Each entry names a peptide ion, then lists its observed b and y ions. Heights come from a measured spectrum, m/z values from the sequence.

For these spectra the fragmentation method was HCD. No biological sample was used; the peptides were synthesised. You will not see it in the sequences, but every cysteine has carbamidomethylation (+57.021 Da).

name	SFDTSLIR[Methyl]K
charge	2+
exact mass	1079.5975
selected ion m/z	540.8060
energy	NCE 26
|| MZ || INTENSITY || assignment ||
|| 147.113 || 5 || y1 ||
|| 235.108 || 47 || b2 ||
|| 315.719 || 1 || y5²⁺ ||
|| 317.230 || 11 || y2 ||
|| 350.135 || 35 || b3 ||
|| 366.242 || 24 || y6²⁺ ||
|| 423.756 || 53 || y7²⁺ ||
|| 430.314 || 18 || y3 ||
|| 451.182 || 12 || b4 ||
|| 467.753 || 3 || b8²⁺ ||
|| 497.290 || 26 || y8²⁺ ||
|| 538.214 || 3 || b5 ||
|| 543.398 || 23 || y4 ||
|| 630.430 || 45 || y5 ||
|| 651.298 || 2 || b6 ||
|| 731.477 || 47 || y6 ||
|| 846.504 || 100 || y7 ||
|| 934.499 || 5 || b8 ||
END

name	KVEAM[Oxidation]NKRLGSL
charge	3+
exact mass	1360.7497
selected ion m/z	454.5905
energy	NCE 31
|| MZ || INTENSITY || assignment ||
|| 132.102 || 18 || y1 ||
|| 219.134 || 9 || y2 ||
|| 228.171 || 3 || b2 ||
|| 276.155 || 1 || y3 ||
|| 337.221 || 2 || y6²⁺ ||
|| 357.213 || 2 || b3 ||
|| 389.239 || 3 || y4 ||
|| 394.243 || 3 || y7²⁺ ||
|| 428.250 || 16 || b4 ||
|| 467.761 || 6 || y8²⁺ ||
|| 503.279 || 24 || y9²⁺ ||
|| 543.808 || 1 || b9²⁺ ||
|| 545.341 || 15 || y5 ||
|| 567.800 || 59 || y10²⁺ ||
|| 572.319 || 4 || b10²⁺ ||
|| 615.835 || 8 || b11²⁺ ||
|| 617.335 || 100 || y11²⁺ ||
|| 673.436 || 5 || y6 ||
|| 787.478 || 8 || y7 ||
|| 934.514 || 3 || y8 ||
|| 1005.551 || 3 || y9 ||
END

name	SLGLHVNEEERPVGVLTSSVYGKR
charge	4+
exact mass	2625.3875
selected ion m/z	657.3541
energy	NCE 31
|| MZ || INTENSITY || assignment ||
|| 175.104 || 2 || y4³⁺ ||
|| 175.119 || 19 || y1 ||
|| 201.123 || 8 || b2 ||
|| 258.145 || 16 || b3 ||
|| 262.153 || 12 || y4²⁺ ||
|| 311.687 || 7 || y5²⁺ ||
|| 355.203 || 8 || y6²⁺ ||
|| 360.235 || 29 || y3 ||
|| 371.229 || 2 || b4 ||
|| 398.719 || 12 || y7²⁺ ||
|| 449.243 || 12 || y8²⁺ ||
|| 505.785 || 3 || y9²⁺ ||
|| 506.595 || 2 || b14³⁺ ||
|| 508.288 || 11 || b5 ||
|| 523.299 || 82 || y4 ||
|| 549.977 || 2 || y15³⁺ ||
|| 607.356 || 13 || b6 ||
|| 610.995 || 6 || b17³⁺ ||
|| 622.367 || 25 || y5 ||
|| 632.818 || 4 || b11²⁺ ||
|| 707.043 || 3 || y19³⁺ ||
|| 709.399 || 37 || y6 ||
|| 730.878 || 6 || b13²⁺ ||
|| 752.729 || 21 || y20³⁺ ||
|| 759.389 || 46 || b14²⁺ ||
|| 796.431 || 49 || y7 ||
|| 808.923 || 92 || b15²⁺ ||
|| 809.431 || 100 || y22³⁺ ||
|| 850.442 || 6 || b8 ||
|| 865.465 || 50 || b16²⁺ ||
|| 897.479 || 32 || y8 ||
|| 915.989 || 6 || b17²⁺ ||
|| 953.505 || 3 || y17²⁺ ||
|| 959.505 || 3 || b18²⁺ ||
|| 979.484 || 3 || b9 ||
|| 1003.021 || 8 || b19²⁺ ||
|| 1010.527 || 18 || y18²⁺ ||
|| 1052.555 || 4 || b20²⁺ ||
|| 1060.061 || 4 || y19²⁺ ||
|| 1264.628 || 2 || b11 ||
END

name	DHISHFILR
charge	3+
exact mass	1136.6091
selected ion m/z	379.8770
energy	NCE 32
|| MZ || INTENSITY || assignment ||
|| 175.119 || 53 || y1 ||
|| 253.093 || 81 || b2 ||
|| 274.681 || 3 || y4²⁺ ||
|| 288.203 || 57 || y2 ||
|| 295.638 || 8 || b5²⁺ ||
|| 343.211 || 32 || y5²⁺ ||
|| 366.177 || 32 || b3 ||
|| 369.172 || 2 || b6²⁺ ||
|| 386.727 || 20 || y6²⁺ ||
|| 401.287 || 85 || y3 ||
|| 443.269 || 7 || y7²⁺ ||
|| 453.209 || 17 || b4 ||
|| 548.355 || 100 || y4 ||
|| 590.268 || 8 || b5 ||
|| 685.414 || 8 || y5 ||
|| 737.337 || 1 || b6 ||
|| 772.446 || 12 || y6 ||
END

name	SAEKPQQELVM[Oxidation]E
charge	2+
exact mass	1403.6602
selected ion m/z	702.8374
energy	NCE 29
|| MZ || INTENSITY || assignment ||
|| 148.060 || 3 || y1 ||
|| 159.076 || 7 || b2 ||
|| 288.119 || 6 || b3 ||
|| 295.096 || 100 || y2 ||
|| 385.196 || 1 || b7²⁺ ||
|| 394.164 || 22 || y3 ||
|| 416.214 || 5 || b4 ||
|| 449.717 || 15 || b8²⁺ ||
|| 506.259 || 17 || b9²⁺ ||
|| 507.248 || 3 || y4 ||
|| 555.793 || 6 || b10²⁺ ||
|| 629.311 || 3 || b11²⁺ ||
|| 636.291 || 2 || y5 ||
|| 641.325 || 5 || b6 ||
|| 764.349 || 2 || y6 ||
|| 769.384 || 7 || b7 ||
|| 898.427 || 23 || b8 ||
|| 989.461 || 8 || y8 ||
|| 1011.511 || 36 || b9 ||
|| 1110.579 || 49 || b10 ||
|| 1117.556 || 3 || y9 ||
|| 1246.598 || 1 || y10 ||
|| 1257.614 || 1 || b11 ||
END

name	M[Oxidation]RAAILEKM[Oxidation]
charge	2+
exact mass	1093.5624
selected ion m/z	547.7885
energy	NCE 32
|| MZ || INTENSITY || assignment ||
|| 166.053 || 73 || y1 ||
|| 294.148 || 48 || y2 ||
|| 304.144 || 4 || b2 ||
|| 336.697 || 2 || b6²⁺ ||
|| 401.218 || 2 || b7²⁺ ||
|| 423.191 || 11 || y3 ||
|| 446.218 || 8 || b4 ||
|| 465.266 || 1 || b8²⁺ ||
|| 474.271 || 5 || y8²⁺ ||
|| 536.275 || 8 || y4 ||
|| 559.302 || 43 || b5 ||
|| 649.359 || 1 || y5 ||
|| 672.386 || 59 || b6 ||
|| 720.396 || 3 || y6 ||
|| 801.429 || 100 || b7 ||
|| 929.524 || 17 || b8 ||
END

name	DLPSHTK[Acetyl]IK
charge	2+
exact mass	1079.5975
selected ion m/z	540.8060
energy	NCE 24
|| MZ || INTENSITY || assignment ||
|| 147.113 || 2 || y1 ||
|| 229.118 || 5 || b2 ||
|| 334.708 || 2 || y5²⁺ ||
|| 426.751 || 100 || y7²⁺ ||
|| 483.293 || 9 || y8²⁺ ||
|| 531.350 || 3 || y4 ||
|| 668.409 || 4 || y5 ||
|| 755.441 || 4 || y6 ||
|| 852.494 || 18 || y7 ||
|| 934.499 || 2 || b8 ||
END

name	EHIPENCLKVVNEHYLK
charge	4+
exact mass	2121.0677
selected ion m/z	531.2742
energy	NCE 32
|| MZ || INTENSITY || assignment ||
|| 147.113 || 29 || y1 ||
|| 260.197 || 13 || y2 ||
|| 267.109 || 80 || b2 ||
|| 280.663 || 5 || y4²⁺ ||
|| 360.669 || 1 || b6²⁺ ||
|| 377.217 || 1 || y9³⁺ ||
|| 380.193 || 43 || b3 ||
|| 402.206 || 4 || y6²⁺ ||
|| 423.260 || 12 || y3 ||
|| 451.740 || 5 || y7²⁺ ||
|| 468.255 || 4 || y11³⁺ ||
|| 477.246 || 2 || b4 ||
|| 501.274 || 10 || y8²⁺ ||
|| 549.284 || 2 || y13³⁺ ||
|| 560.319 || 10 || y4 ||
|| 565.322 || 13 || y9²⁺ ||
|| 567.279 || 7 || b14³⁺ ||
|| 581.635 || 100 || y14³⁺ ||
|| 610.808 || 7 || b10²⁺ ||
|| 619.329 || 16 || y15³⁺ ||
|| 621.633 || 2 || b15³⁺ ||
|| 621.864 || 6 || y10²⁺ ||
|| 660.342 || 2 || b11²⁺ ||
|| 689.362 || 7 || y5 ||
|| 701.879 || 8 || y11²⁺ ||
|| 717.364 || 6 || b12²⁺ ||
|| 720.331 || 4 || b6 ||
|| 758.901 || 16 || y12²⁺ ||
|| 781.885 || 2 || b13²⁺ ||
|| 803.405 || 18 || y6 ||
|| 823.422 || 17 || y13²⁺ ||
|| 850.415 || 5 || b14²⁺ ||
|| 871.948 || 17 || y14²⁺ ||
|| 902.473 || 14 || y7 ||
|| 993.446 || 2 || b8 ||
|| 1001.541 || 10 || y8 ||
|| 1129.636 || 4 || y9 ||
END